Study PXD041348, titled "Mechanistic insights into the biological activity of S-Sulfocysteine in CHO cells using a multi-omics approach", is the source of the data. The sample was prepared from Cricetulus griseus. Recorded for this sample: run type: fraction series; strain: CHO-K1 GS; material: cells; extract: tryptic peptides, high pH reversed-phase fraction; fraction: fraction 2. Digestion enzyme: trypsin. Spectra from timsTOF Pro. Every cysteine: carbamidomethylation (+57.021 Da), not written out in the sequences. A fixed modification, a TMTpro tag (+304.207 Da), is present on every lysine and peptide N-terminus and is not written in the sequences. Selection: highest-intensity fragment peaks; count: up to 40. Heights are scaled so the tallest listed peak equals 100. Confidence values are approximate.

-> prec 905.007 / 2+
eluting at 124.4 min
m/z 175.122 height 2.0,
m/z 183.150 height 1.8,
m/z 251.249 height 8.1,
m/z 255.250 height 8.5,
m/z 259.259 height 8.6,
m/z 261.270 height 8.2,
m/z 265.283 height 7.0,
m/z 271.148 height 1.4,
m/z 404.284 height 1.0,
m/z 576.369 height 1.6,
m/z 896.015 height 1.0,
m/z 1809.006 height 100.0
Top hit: VTAPLEAEYSGLVR - 0.60
Matched peaks: 175.122 [y1]; 404.284 [b1]; 576.369 [b3]; 896.015 [parent-H2O^2]; 1809.006 [parent]